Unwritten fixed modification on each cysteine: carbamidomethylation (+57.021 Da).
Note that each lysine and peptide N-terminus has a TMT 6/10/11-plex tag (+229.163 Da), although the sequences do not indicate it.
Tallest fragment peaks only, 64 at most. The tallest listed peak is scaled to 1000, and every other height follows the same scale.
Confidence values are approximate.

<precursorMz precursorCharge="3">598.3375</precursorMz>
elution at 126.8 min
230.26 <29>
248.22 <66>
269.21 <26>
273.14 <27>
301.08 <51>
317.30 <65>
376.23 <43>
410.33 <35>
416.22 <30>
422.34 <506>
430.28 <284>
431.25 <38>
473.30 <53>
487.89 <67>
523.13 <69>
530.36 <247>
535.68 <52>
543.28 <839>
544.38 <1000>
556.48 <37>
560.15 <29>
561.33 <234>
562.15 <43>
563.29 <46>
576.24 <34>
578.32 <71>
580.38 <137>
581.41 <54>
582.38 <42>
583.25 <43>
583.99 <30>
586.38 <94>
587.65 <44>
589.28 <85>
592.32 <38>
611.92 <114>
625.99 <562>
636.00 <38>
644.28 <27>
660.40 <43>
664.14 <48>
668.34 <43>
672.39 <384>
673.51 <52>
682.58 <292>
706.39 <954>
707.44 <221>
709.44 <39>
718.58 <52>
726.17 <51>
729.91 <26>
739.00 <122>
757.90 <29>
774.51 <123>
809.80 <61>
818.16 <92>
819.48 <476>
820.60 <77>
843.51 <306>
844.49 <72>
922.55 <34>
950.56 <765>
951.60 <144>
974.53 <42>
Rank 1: LTVEFMHYIIAAR (confidence 0.99)
Monoisotopic mass: 1791.9909 Da
Matched intensity: 77%
Backbone bonds with an ion: 7 of 12
Matched peaks:
ion	m/z
y3	317.30
y4	430.28
y6	706.39
y7	843.51
y7^2	422.34
y8	974.53
y8^2	487.89
y9^2	561.33
b4	672.39
b5	819.48
b6	950.56
b7^2	544.38
b9^2	682.58
b10^2	739.00
b11^2	774.51
y5 or b3	543.28
y10^2 or b8^2	625.99
y4 M+1	431.25
b4 M+1	673.51
y6 M+1	707.44
b5 M+1	820.60
y7 M+1	844.49
b6 M+1	951.60

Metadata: The sample material stems from Homo sapiens. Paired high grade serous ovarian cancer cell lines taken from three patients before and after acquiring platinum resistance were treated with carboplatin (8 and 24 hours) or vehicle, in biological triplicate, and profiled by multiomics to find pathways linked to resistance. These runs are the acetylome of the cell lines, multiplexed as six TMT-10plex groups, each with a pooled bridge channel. Conditions of this sample: material: cells; health: high grade serous ovarian cancer; extract: acetyl-lysine peptide enrichment (acetylome); multiplexed conditions: cell line pairs (platinum-sensitive and resistant), carboplatin 8 h, 24 h or vehicle, plus bridge channel. Digestion enzyme: trypsin. Fragmentation: CID; instrument: Orbitrap Fusion. Expect fragment mass errors of up to 0.5 m/z.